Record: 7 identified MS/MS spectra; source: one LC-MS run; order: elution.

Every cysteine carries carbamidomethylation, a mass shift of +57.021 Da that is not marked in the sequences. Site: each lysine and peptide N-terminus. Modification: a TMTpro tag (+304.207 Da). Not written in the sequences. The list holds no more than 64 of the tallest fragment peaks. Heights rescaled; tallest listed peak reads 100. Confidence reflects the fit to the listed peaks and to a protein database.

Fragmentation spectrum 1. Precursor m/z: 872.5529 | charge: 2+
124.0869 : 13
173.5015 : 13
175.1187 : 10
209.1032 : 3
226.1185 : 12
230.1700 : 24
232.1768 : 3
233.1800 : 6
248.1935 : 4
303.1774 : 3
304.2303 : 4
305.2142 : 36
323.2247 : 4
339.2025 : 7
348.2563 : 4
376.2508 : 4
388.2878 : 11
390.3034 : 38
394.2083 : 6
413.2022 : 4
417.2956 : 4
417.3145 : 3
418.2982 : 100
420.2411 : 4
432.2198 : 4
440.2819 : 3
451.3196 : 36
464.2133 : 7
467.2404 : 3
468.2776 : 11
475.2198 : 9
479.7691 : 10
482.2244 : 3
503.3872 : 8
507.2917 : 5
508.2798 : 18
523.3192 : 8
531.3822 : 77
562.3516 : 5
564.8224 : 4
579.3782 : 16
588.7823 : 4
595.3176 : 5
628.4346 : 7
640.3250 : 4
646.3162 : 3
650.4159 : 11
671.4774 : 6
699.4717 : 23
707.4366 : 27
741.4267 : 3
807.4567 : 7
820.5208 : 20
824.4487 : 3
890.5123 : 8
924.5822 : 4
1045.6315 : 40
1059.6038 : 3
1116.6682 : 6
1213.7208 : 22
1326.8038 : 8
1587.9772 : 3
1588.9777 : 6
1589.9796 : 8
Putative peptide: ILPAPQLGAQK
ID confidence: 0.99
Error: +0.5 ppm
Bonds covered: 9 of 10
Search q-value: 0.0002
Measured neutral mass: 1743.091 Da
Order not fixed by the main ion series: P5-Q6
Annotation:
124.0869 : 13 <none>
173.5015 : 13 <none>
175.1187 : 10 <none>
209.1032 : 3 <none>
226.1185 : 12 <int. PQ>
230.1700 : 24 <none>
232.1768 : 3 <none>
233.1800 : 6 <none>
248.1935 : 4 <none>
303.1774 : 3 <none>
304.2303 : 4 <none>
305.2142 : 36 <whole tag>
323.2247 : 4 <none>
339.2025 : 7 <int. PQL>
348.2563 : 4 <none>
376.2508 : 4 <none>
388.2878 : 11 <none>
390.3034 : 38 <a1>
394.2083 : 6 <int. PAPQ>
413.2022 : 4 <none>
417.2956 : 4 <none>
417.3145 : 3 <none>
418.2982 : 100 <b1>
420.2411 : 4 <none>
432.2198 : 4 <none>
440.2819 : 3 <none>
451.3196 : 36 <y1>
464.2133 : 7 <none>
467.2404 : 3 <none>
468.2776 : 11 <none>
475.2198 : 9 <none>
479.7691 : 10 <none>
482.2244 : 3 <none>
503.3872 : 8 <a2>
507.2917 : 5 <int. PAPQL>
508.2798 : 18 <none>
523.3192 : 8 <y7++>
531.3822 : 77 <b2>
562.3516 : 5 <y2-NH3>
564.8224 : 4 <none>
579.3782 : 16 <y2>
588.7823 : 4 <none>
595.3176 : 5 <int. PQLGAQ>
628.4346 : 7 <b3>
640.3250 : 4 <none>
646.3162 : 3 <none>
650.4159 : 11 <y3>
671.4774 : 6 <a4>
699.4717 : 23 <b4>
707.4366 : 27 <y4>
741.4267 : 3 <none>
807.4567 : 7 <none>
820.5208 : 20 <y5>
824.4487 : 3 <none>
890.5123 : 8 <none>
924.5822 : 4 <b6>
1045.6315 : 40 <y7>
1059.6038 : 3 <none>
1116.6682 : 6 <y8>
1213.7208 : 22 <y9>
1326.8038 : 8 <y10>
1587.9772 : 3 <none>
1588.9777 : 6 <none>
1589.9796 : 8 <none>

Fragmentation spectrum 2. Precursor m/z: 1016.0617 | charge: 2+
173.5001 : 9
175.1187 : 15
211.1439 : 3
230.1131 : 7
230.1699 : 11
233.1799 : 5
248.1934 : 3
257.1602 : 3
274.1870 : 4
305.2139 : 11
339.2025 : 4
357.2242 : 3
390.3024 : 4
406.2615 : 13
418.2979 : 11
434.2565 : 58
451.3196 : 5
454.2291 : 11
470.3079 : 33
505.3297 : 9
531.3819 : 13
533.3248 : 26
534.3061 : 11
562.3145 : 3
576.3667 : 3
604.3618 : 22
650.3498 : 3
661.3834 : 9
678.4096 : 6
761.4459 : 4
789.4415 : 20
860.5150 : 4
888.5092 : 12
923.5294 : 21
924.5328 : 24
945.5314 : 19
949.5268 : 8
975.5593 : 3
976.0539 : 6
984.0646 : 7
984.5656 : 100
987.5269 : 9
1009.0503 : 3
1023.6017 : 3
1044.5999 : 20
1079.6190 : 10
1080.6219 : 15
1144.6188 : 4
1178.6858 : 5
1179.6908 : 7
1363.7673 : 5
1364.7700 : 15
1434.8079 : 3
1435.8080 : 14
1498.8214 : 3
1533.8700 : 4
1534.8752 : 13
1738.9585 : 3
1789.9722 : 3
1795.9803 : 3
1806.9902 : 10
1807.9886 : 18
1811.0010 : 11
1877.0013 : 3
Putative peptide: EVAGQVGVPLQDLM(+15.99)VR
ID confidence: 0.99
Error: -3.3 ppm
Bonds covered: 11 of 15
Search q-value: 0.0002
Measured neutral mass: 2030.109 Da
Order not fixed by the main ion series: P9-D12, L13-M14
Annotation:
173.5001 : 9 <none>
175.1187 : 15 <y1>
211.1439 : 3 <none>
230.1131 : 7 <none>
230.1699 : 11 <none>
233.1799 : 5 <none>
248.1934 : 3 <none>
257.1602 : 3 <y2-NH3>
274.1870 : 4 <y2>
305.2139 : 11 <whole tag>
339.2025 : 4 <int. PLQ>
357.2242 : 3 <y3-CH4SO>
390.3024 : 4 <none>
406.2615 : 13 <a1>
418.2979 : 11 <none>
434.2565 : 58 <b1>
451.3196 : 5 <none>
454.2291 : 11 <int. PLQD>
470.3079 : 33 <y4-CH4SO>
505.3297 : 9 <a2>
531.3819 : 13 <none>
533.3248 : 26 <b2>
534.3061 : 11 <y4>
562.3145 : 3 <none>
576.3667 : 3 <a3>
604.3618 : 22 <b3>
650.3498 : 3 <none>
661.3834 : 9 <b4>
678.4096 : 6 <none>
761.4459 : 4 <a5>
789.4415 : 20 <b5>
860.5150 : 4 <a6>
888.5092 : 12 <b6>
923.5294 : 21 <y8-CH4SO>
924.5328 : 24 <y8-CH4SO 13C>
945.5314 : 19 <b7>
949.5268 : 8 <none>
975.5593 : 3 <none>
976.0539 : 6 <none>
984.0646 : 7 <p-CH4SO++>
984.5656 : 100 <none>
987.5269 : 9 <y8>
1009.0503 : 3 <none>
1023.6017 : 3 <none>
1044.5999 : 20 <b8>
1079.6190 : 10 <y10-CH4SO>
1080.6219 : 15 <none>
1144.6188 : 4 <none>
1178.6858 : 5 <y11-CH4SO>
1179.6908 : 7 <y11-CH4SO 13C>
1363.7673 : 5 <y13-CH4SO>
1364.7700 : 15 <none>
1434.8079 : 3 <y14-CH4SO>
1435.8080 : 14 <none>
1498.8214 : 3 <none>
1533.8700 : 4 <y15-CH4SO>
1534.8752 : 13 <none>
1738.9585 : 3 <none>
1789.9722 : 3 <none>
1795.9803 : 3 <none>
1806.9902 : 10 <none>
1807.9886 : 18 <none>
1811.0010 : 11 <none>
1877.0013 : 3 <none>

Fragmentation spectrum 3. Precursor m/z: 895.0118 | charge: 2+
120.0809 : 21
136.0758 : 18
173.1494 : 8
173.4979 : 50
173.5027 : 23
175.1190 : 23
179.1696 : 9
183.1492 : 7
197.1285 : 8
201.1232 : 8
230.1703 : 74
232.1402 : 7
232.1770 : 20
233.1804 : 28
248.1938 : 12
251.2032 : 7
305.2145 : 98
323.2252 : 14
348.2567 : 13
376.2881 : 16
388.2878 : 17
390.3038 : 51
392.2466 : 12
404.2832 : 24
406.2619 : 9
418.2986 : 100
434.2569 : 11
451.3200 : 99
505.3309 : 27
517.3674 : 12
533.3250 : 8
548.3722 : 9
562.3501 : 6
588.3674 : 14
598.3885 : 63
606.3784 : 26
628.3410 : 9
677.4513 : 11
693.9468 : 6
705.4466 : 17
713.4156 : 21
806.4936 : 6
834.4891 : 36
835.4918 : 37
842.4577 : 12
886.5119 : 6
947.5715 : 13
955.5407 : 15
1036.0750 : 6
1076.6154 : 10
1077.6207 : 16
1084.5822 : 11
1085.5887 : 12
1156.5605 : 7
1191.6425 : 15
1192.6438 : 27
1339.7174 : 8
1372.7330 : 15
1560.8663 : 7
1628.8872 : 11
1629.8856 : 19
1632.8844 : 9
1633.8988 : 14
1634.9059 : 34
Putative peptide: ISTVELEDFK
ID confidence: 0.99
Error: -4.2 ppm
Bonds covered: 9 of 9
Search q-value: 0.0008
Measured neutral mass: 1788.009 Da
Order not fixed by the main ion series: none
Annotation:
120.0809 : 21 <immonium F>
136.0758 : 18 <none>
173.1494 : 8 <none>
173.4979 : 50 <none>
173.5027 : 23 <none>
175.1190 : 23 <none>
179.1696 : 9 <none>
183.1492 : 7 <none>
197.1285 : 8 <none>
201.1232 : 8 <int. TV>
230.1703 : 74 <none>
232.1402 : 7 <none>
232.1770 : 20 <none>
233.1804 : 28 <none>
248.1938 : 12 <none>
251.2032 : 7 <none>
305.2145 : 98 <whole tag>
323.2252 : 14 <none>
348.2567 : 13 <none>
376.2881 : 16 <none>
388.2878 : 17 <none>
390.3038 : 51 <a1>
392.2466 : 12 <none>
404.2832 : 24 <none>
406.2619 : 9 <none>
418.2986 : 100 <b1>
434.2569 : 11 <none>
451.3200 : 99 <y1>
505.3309 : 27 <b2>
517.3674 : 12 <none>
533.3250 : 8 <none>
548.3722 : 9 <none>
562.3501 : 6 <none>
588.3674 : 14 <b3-H2O>
598.3885 : 63 <y2>
606.3784 : 26 <b3>
628.3410 : 9 <none>
677.4513 : 11 <a4>
693.9468 : 6 <none>
705.4466 : 17 <b4>
713.4156 : 21 <y3>
806.4936 : 6 <a5>
834.4891 : 36 <b5>
835.4918 : 37 <b5 13C>
842.4577 : 12 <y4>
886.5119 : 6 <none>
947.5715 : 13 <b6>
955.5407 : 15 <y5>
1036.0750 : 6 <none>
1076.6154 : 10 <b7>
1077.6207 : 16 <none>
1084.5822 : 11 <y6>
1085.5887 : 12 <y6 13C>
1156.5605 : 7 <none>
1191.6425 : 15 <b8>
1192.6438 : 27 <none>
1339.7174 : 8 <none>
1372.7330 : 15 <none>
1560.8663 : 7 <none>
1628.8872 : 11 <none>
1629.8856 : 19 <none>
1632.8844 : 9 <none>
1633.8988 : 14 <none>
1634.9059 : 34 <none>

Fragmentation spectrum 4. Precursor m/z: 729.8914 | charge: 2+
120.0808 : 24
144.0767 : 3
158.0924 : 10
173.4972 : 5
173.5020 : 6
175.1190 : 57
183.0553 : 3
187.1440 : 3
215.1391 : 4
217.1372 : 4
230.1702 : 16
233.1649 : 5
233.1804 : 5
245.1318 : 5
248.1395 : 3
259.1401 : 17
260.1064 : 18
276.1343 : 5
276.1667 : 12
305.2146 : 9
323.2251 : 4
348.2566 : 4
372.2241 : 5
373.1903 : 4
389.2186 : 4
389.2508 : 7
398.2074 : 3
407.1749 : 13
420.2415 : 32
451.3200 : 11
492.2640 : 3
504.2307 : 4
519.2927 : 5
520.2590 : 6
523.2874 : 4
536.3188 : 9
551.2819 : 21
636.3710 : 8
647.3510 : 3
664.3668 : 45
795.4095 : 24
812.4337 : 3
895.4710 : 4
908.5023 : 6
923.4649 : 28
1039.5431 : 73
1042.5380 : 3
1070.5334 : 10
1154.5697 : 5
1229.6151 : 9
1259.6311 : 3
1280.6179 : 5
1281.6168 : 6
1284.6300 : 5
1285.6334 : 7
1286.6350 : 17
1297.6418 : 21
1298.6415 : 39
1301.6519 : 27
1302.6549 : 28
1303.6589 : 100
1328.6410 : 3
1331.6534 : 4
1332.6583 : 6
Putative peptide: DMIMQFITR
ID confidence: 0.99
Error: -0.9 ppm
Bonds covered: 8 of 8
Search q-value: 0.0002
Measured neutral mass: 1457.768 Da
Order not fixed by the main ion series: none
Annotation:
120.0808 : 24 <immonium F>
144.0767 : 3 <none>
158.0924 : 10 <y1-NH3>
173.4972 : 5 <none>
173.5020 : 6 <none>
175.1190 : 57 <y1>
183.0553 : 3 <none>
187.1440 : 3 <int. IT-CO>
215.1391 : 4 <int. IT>
217.1372 : 4 <int. MI-CO>
230.1702 : 16 <none>
233.1649 : 5 <none>
233.1804 : 5 <none>
245.1318 : 5 <int. MI>
248.1395 : 3 <int. QF-CO>
259.1401 : 17 <y2-NH3>
260.1064 : 18 <int. MQ>
276.1343 : 5 <int. QF>
276.1667 : 12 <y2>
305.2146 : 9 <whole tag>
323.2251 : 4 <none>
348.2566 : 4 <none>
372.2241 : 5 <y3-NH3>
373.1903 : 4 <int. IMQ>
389.2186 : 4 <int. QFI>
389.2508 : 7 <y3>
398.2074 : 3 <none>
407.1749 : 13 <int. MQF>
420.2415 : 32 <b1>
451.3200 : 11 <none>
492.2640 : 3 <none>
504.2307 : 4 <int. MIMQ>
519.2927 : 5 <y4-NH3>
520.2590 : 6 <int. IMQF>
523.2874 : 4 <a2>
536.3188 : 9 <y4>
551.2819 : 21 <b2>
636.3710 : 8 <a3>
647.3510 : 3 <y5-NH3>
664.3668 : 45 <b3>
795.4095 : 24 <b4>
812.4337 : 3 <none>
895.4710 : 4 <a5>
908.5023 : 6 <y7>
923.4649 : 28 <b5>
1039.5431 : 73 <y8>
1042.5380 : 3 <a6>
1070.5334 : 10 <b6>
1154.5697 : 5 <none>
1229.6151 : 9 <none>
1259.6311 : 3 <none>
1280.6179 : 5 <none>
1281.6168 : 6 <none>
1284.6300 : 5 <none>
1285.6334 : 7 <none>
1286.6350 : 17 <none>
1297.6418 : 21 <none>
1298.6415 : 39 <none>
1301.6519 : 27 <none>
1302.6549 : 28 <none>
1303.6589 : 100 <none>
1328.6410 : 3 <none>
1331.6534 : 4 <none>
1332.6583 : 6 <none>

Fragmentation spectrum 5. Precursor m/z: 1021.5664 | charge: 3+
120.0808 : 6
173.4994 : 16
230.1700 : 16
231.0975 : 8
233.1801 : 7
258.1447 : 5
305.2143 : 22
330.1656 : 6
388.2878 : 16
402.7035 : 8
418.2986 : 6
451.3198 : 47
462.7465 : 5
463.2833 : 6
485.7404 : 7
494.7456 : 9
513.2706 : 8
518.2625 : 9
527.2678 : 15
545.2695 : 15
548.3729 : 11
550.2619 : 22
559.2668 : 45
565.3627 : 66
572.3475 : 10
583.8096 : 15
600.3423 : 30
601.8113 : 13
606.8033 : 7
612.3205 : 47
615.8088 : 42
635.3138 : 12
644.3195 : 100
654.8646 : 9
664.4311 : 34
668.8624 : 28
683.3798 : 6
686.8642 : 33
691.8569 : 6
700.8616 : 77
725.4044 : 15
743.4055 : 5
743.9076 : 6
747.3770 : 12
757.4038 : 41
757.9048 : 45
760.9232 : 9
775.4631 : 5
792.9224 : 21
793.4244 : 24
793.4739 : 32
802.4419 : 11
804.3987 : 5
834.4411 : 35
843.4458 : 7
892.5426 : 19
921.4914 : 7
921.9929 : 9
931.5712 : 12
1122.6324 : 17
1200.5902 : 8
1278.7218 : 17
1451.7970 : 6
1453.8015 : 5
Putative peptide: GTHM(+15.99)GPSEIGLLATVGVTEVEVNK
ID confidence: 0.90
Error: +5.2 ppm
Bonds covered: 20 of 23
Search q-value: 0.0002
Measured neutral mass: 3061.677 Da
Order not fixed by the main ion series: G1-T2, P6-S7, T18-E19
Annotation:
120.0808 : 6 <none>
173.4994 : 16 <none>
230.1700 : 16 <none>
231.0975 : 8 <int. TE>
233.1801 : 7 <none>
258.1447 : 5 <int. TVG>
305.2143 : 22 <whole tag>
330.1656 : 6 <int. SEI>
388.2878 : 16 <none>
402.7035 : 8 <b5++>
418.2986 : 6 <none>
451.3198 : 47 <y1>
462.7465 : 5 <none>
463.2833 : 6 <b2>
485.7404 : 7 <b7-H2O++>
494.7456 : 9 <b7++>
513.2706 : 8 <none>
518.2625 : 9 <none>
527.2678 : 15 <none>
545.2695 : 15 <none>
548.3729 : 11 <none>
550.2619 : 22 <b8-H2O++>
559.2668 : 45 <b8++>
565.3627 : 66 <y2>
572.3475 : 10 <a3>
583.8096 : 15 <none>
600.3423 : 30 <b3>
601.8113 : 13 <none>
606.8033 : 7 <b9-H2O++>
612.3205 : 47 <none>
615.8088 : 42 <b9++>
635.3138 : 12 <b10-H2O++>
644.3195 : 100 <b10++>
654.8646 : 9 <none>
664.4311 : 34 <y3>
668.8624 : 28 <none>
683.3798 : 6 <b4-CH4SO>
686.8642 : 33 <none>
691.8569 : 6 <b11-H2O++>
700.8616 : 77 <b11++>
725.4044 : 15 <none>
743.4055 : 5 <none>
743.9076 : 6 <none>
747.3770 : 12 <b4>
757.4038 : 41 <b12++>
757.9048 : 45 <b12++ 13C>
760.9232 : 9 <none>
775.4631 : 5 <y4-H2O>
792.9224 : 21 <b13++>
793.4244 : 24 <b13++ 13C>
793.4739 : 32 <y4>
802.4419 : 11 <none>
804.3987 : 5 <b5>
834.4411 : 35 <b14-H2O++>
843.4458 : 7 <b14++>
892.5426 : 19 <y5>
921.4914 : 7 <b16++>
921.9929 : 9 <b16++ 13C>
931.5712 : 12 <none>
1122.6324 : 17 <y7>
1200.5902 : 8 <none>
1278.7218 : 17 <y9>
1451.7970 : 6 <none>
1453.8015 : 5 <none>

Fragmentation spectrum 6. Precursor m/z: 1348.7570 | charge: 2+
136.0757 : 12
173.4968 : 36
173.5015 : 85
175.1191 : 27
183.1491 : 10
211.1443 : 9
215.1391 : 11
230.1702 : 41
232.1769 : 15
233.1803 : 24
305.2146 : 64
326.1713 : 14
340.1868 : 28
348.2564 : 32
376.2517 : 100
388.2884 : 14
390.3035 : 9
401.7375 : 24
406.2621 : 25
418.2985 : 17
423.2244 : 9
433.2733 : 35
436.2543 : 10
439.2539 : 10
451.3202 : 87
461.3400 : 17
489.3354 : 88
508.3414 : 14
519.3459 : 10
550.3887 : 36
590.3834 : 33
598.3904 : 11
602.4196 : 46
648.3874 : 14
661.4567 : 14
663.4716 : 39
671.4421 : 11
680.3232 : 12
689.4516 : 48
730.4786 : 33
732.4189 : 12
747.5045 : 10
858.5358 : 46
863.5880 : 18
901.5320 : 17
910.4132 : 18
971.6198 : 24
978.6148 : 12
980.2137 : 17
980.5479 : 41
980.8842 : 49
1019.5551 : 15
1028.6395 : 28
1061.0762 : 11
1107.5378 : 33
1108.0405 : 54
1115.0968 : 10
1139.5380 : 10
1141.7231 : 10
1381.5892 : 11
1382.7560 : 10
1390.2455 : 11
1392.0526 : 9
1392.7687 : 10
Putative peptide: AILQQLGLNSTCDDSILVK
ID confidence: 0.99
Error: -3.0 ppm
Bonds covered: 13 of 18
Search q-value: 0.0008
Measured neutral mass: 2695.499 Da
Order not fixed by the main ion series: N9-D13, S15-I16
Annotation:
136.0757 : 12 <none>
173.4968 : 36 <none>
173.5015 : 85 <none>
175.1191 : 27 <none>
183.1491 : 10 <none>
211.1443 : 9 <none>
215.1391 : 11 <none>
230.1702 : 41 <none>
232.1769 : 15 <none>
233.1803 : 24 <none>
305.2146 : 64 <whole tag>
326.1713 : 14 <none>
340.1868 : 28 <none>
348.2564 : 32 <a1>
376.2517 : 100 <b1>
388.2884 : 14 <none>
390.3035 : 9 <none>
401.7375 : 24 <none>
406.2621 : 25 <none>
418.2985 : 17 <none>
423.2244 : 9 <none>
433.2733 : 35 <none>
436.2543 : 10 <none>
439.2539 : 10 <none>
451.3202 : 87 <y1>
461.3400 : 17 <a2>
489.3354 : 88 <b2>
508.3414 : 14 <none>
519.3459 : 10 <none>
550.3887 : 36 <y2>
590.3834 : 33 <none>
598.3904 : 11 <none>
602.4196 : 46 <b3>
648.3874 : 14 <none>
661.4567 : 14 <none>
663.4716 : 39 <y3>
671.4421 : 11 <none>
680.3232 : 12 <none>
689.4516 : 48 <none>
730.4786 : 33 <b4>
732.4189 : 12 <none>
747.5045 : 10 <none>
858.5358 : 46 <b5>
863.5880 : 18 <y5>
901.5320 : 17 <none>
910.4132 : 18 <none>
971.6198 : 24 <b6>
978.6148 : 12 <y6>
980.2137 : 17 <none>
980.5479 : 41 <none>
980.8842 : 49 <none>
1019.5551 : 15 <none>
1028.6395 : 28 <b7>
1061.0762 : 11 <none>
1107.5378 : 33 <none>
1108.0405 : 54 <none>
1115.0968 : 10 <none>
1139.5380 : 10 <none>
1141.7231 : 10 <b8>
1381.5892 : 11 <none>
1382.7560 : 10 <none>
1390.2455 : 11 <none>
1392.0526 : 9 <none>
1392.7687 : 10 <none>

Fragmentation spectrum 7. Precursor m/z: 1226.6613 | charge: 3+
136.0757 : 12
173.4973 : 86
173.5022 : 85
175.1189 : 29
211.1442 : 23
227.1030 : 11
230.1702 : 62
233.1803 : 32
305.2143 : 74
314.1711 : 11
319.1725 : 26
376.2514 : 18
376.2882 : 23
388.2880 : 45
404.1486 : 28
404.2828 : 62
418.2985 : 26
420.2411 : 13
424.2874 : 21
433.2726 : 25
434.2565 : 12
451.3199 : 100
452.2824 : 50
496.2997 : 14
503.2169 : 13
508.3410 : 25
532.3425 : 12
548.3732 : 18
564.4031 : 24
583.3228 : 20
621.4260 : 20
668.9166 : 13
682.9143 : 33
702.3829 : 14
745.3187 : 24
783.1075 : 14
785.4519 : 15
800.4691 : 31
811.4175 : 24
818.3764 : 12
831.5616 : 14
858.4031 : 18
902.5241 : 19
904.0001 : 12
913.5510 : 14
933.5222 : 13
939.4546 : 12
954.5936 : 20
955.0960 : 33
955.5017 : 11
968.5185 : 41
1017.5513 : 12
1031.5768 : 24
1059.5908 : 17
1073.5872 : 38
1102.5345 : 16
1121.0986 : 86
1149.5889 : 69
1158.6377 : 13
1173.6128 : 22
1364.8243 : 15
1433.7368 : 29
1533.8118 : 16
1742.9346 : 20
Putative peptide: VSFFFKPSEEEPLVANVPLTYQVEGSR
ID confidence: 0.90
Error: -0.5 ppm
Bonds covered: 12 of 26
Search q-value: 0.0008
Measured neutral mass: 3676.962 Da
Order not fixed by the main ion series: S2-F4, F5-K6, P7-E10, P12-L13, N16-V17, P18-L19, T20-E24, G25-S26
Annotation:
136.0757 : 12 <immonium Y>
173.4973 : 86 <none>
173.5022 : 85 <none>
175.1189 : 29 <y1>
211.1442 : 23 <none>
227.1030 : 11 <none>
230.1702 : 62 <none>
233.1803 : 32 <none>
305.2143 : 74 <whole tag>
314.1711 : 11 <none>
319.1725 : 26 <y3>
376.2514 : 18 <none>
376.2882 : 23 <a1>
388.2880 : 45 <none>
404.1486 : 28 <none>
404.2828 : 62 <b1>
418.2985 : 26 <none>
420.2411 : 13 <none>
424.2874 : 21 <none>
433.2726 : 25 <none>
434.2565 : 12 <none>
451.3199 : 100 <none>
452.2824 : 50 <none>
496.2997 : 14 <none>
503.2169 : 13 <none>
508.3410 : 25 <none>
532.3425 : 12 <none>
548.3732 : 18 <none>
564.4031 : 24 <none>
583.3228 : 20 <none>
621.4260 : 20 <none>
668.9166 : 13 <none>
682.9143 : 33 <b6++>
702.3829 : 14 <int. PLTYQV>
745.3187 : 24 <none>
783.1075 : 14 <none>
785.4519 : 15 <b4>
800.4691 : 31 <none>
811.4175 : 24 <none>
818.3764 : 12 <none>
831.5616 : 14 <none>
858.4031 : 18 <none>
902.5241 : 19 <none>
904.0001 : 12 <b10++>
913.5510 : 14 <none>
933.5222 : 13 <none>
939.4546 : 12 <y8>
954.5936 : 20 <none>
955.0960 : 33 <none>
955.5017 : 11 <none>
968.5185 : 41 <b11++>
1017.5513 : 12 <none>
1031.5768 : 24 <none>
1059.5908 : 17 <none>
1073.5872 : 38 <b13++>
1102.5345 : 16 <none>
1121.0986 : 86 <none>
1149.5889 : 69 <y10>
1158.6377 : 13 <b15++>
1173.6128 : 22 <none>
1364.8243 : 15 <b6>
1433.7368 : 29 <y13>
1533.8118 : 16 <none>
1742.9346 : 20 <y16>

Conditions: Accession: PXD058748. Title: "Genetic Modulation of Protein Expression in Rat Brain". Sample source (organism): Rattus norvegicus. Sample conditions: material: whole brain. Protein digestion was performed with trypsin. The peptide ions were fragmented by HCD; the mass spectrometer was Orbitrap Fusion.